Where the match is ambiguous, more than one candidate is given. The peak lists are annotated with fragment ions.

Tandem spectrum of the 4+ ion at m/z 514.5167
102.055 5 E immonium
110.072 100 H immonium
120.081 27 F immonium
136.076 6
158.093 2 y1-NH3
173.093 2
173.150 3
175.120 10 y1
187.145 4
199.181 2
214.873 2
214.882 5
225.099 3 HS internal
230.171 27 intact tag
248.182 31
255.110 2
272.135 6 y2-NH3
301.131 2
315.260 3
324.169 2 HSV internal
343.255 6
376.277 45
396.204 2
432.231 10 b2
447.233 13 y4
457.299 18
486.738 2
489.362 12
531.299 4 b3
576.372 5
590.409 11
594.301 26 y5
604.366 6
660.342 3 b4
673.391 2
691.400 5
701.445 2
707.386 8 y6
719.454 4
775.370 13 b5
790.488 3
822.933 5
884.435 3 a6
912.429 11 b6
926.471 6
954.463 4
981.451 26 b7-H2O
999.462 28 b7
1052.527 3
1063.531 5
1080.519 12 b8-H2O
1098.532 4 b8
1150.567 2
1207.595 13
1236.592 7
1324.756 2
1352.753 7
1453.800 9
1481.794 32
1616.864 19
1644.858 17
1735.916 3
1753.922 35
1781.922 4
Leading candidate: (tmt)-SDVEDHSVHLLFSANR
Confidence: 0.99
Not ruled out: none found
PTMs: a TMT 6/10/11-plex tag on the N-terminus
Elemental formula: C86[13C]4H140N25[15N]O29
Theoretical neutral mass: 2054.0384 Da
Bonds covered: 11 of 15
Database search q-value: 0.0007
Protein's organism: Homo sapiens
Observed mass: 2054.038 Da
Stretches of unproven order: S1-D2, H9-L10, S13-N15

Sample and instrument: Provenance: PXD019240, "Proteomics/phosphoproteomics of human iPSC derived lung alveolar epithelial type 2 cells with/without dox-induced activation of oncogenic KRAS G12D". The sample derives from Homo sapiens. Digestion of the proteins employed trypsin. The mass spectrometer used for acquisition was Q Exactive HF-X. The peak lists were processed by MaxQuant, which moves fragments of known charge to their 1+ m/z.